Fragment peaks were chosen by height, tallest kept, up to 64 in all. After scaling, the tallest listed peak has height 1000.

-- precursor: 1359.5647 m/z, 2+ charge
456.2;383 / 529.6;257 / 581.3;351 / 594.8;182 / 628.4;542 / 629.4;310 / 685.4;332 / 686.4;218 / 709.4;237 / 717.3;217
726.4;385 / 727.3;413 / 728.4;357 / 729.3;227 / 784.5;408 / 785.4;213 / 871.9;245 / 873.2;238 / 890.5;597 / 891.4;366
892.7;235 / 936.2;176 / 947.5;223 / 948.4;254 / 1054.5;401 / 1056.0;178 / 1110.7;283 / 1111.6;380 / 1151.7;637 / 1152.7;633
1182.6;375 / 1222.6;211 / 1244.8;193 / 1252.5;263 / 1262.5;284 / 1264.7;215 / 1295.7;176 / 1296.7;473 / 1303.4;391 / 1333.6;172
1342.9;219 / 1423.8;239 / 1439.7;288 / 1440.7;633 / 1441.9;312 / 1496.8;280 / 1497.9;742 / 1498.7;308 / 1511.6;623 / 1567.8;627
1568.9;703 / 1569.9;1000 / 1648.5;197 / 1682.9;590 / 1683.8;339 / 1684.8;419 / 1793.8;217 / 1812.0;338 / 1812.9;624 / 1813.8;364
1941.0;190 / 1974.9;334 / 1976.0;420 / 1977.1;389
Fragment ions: 456.2 (y3), 685.4 (y5), 784.5 (y6), 947.5 (y7), 1110.7 (y8), 1439.7 (y11), 1496.8 (y12), 1567.8 (y13), 1682.9 (y14), 1812.0 (y15), 1974.9 (y16), 1252.5 (y20²⁺), 581.3 (b5), 1151.7 (b9), 1222.6 (b10), 1793.8 (y15-H2O), 726.4 (b6-H2O), 727.3 (b6-NH3), 890.5 (b7-NH3), 1262.5 (b11-NH3), 785.4 (y6 M+1), 891.4 (b7-NH3 M+1), 1568.9 (y13 M+1), 1683.8 (y14 M+1), 1976.0 (y16 M+1)
Top hit: NTSDYYYEDAGSNQYYVTQH[Carbamidomethyl]DK
Confidence: 30%
Runners-up: NTSDYYYEDAGSNQYYVTQHD[Carbamidomethyl]K [30%]
The doubt is over which residue is modified.
Neutral mass: 2717.115 Da

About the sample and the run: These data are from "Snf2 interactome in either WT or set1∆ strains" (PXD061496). Species: Saccharomyces cerevisiae. Sample conditions: material: Snf2-GFP affinity purification; extract: GFP nanobody pull-down, in-gel trypsin digest. Protein cleavage by trypsin. MS/MS acquired on Orbitrap Fusion. MS2 resolution: low (0.5 m/z tolerance).